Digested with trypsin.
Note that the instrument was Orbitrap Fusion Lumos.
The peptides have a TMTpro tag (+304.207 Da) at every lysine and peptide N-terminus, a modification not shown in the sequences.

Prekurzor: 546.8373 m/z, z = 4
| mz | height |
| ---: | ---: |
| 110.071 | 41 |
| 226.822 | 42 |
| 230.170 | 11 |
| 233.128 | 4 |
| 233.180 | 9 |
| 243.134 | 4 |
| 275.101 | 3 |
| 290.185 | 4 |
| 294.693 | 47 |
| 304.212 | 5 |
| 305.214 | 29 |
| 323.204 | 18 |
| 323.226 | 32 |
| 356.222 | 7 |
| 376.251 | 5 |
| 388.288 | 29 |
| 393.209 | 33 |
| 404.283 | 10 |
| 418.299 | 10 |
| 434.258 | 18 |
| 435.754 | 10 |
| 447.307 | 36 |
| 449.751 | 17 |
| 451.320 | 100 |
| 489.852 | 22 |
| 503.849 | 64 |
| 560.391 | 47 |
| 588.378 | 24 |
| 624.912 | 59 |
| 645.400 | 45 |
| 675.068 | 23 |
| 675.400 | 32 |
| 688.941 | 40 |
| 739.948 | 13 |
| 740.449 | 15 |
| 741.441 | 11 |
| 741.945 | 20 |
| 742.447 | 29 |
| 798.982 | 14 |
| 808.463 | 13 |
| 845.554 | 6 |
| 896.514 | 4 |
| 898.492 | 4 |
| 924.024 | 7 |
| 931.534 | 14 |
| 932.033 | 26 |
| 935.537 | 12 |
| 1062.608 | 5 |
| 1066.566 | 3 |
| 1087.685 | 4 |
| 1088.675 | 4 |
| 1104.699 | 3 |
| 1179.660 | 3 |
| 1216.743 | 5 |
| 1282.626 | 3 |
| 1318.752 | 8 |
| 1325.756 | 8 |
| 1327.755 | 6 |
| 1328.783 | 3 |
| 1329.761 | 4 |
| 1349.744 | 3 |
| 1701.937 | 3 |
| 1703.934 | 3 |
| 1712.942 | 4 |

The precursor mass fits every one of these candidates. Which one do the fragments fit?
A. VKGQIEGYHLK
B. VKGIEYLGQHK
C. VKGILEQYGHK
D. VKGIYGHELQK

C, that is, VKGILEQYGHK. b and y ions that find a matching peak: 4 for A, 7 for B, 13 for C and 4 for D.

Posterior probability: 99%
Annotated peaks: [(451.32, "y1"), (588.38, "y2"), (294.69, "y2++"), (645.40, "y3"), (323.20, "y3++"), (808.46, "y4"), (404.28, "b1"), (447.31, "b3++"), (503.85, "b4++"), (560.39, "b5++"), (624.91, "b6++"), (688.94, "b7++"), (798.98, "b9++"), (243.13, "int. LE"), (110.07, "H immonium"), (305.21, "intact tag")]